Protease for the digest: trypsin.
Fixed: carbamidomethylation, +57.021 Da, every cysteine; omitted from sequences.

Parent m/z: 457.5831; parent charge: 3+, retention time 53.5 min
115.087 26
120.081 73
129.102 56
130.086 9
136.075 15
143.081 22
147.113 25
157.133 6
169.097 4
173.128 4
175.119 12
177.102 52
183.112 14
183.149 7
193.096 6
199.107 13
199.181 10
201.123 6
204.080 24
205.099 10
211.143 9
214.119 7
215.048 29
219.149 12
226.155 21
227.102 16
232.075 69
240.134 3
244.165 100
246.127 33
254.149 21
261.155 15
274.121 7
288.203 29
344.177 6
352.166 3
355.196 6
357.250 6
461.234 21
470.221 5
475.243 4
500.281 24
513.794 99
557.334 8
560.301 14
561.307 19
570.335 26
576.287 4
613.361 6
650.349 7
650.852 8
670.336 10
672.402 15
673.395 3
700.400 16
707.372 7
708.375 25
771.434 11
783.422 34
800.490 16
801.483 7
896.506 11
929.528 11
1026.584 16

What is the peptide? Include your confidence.
#1 ACLPEKDSLLPK, 99%

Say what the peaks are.
mz,ion
147.113,y(1)
244.165,y(2)
357.250,y(3)
800.490,y(7)
929.528,y(8)
1026.584,y(9)
513.794,y(9)++
570.335,y(10)++
650.349,y(11)++
232.075,b(2)
129.102,y(1)-H2O
130.086,y(1)-NH3
226.155,y(2)-H2O
204.080,a(2)
355.196,int(PEK)
470.221,int(PEKD)
670.336,int(PEKDSL)
650.852,y(11)++ iso1

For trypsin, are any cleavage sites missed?
The count is 1, after K6.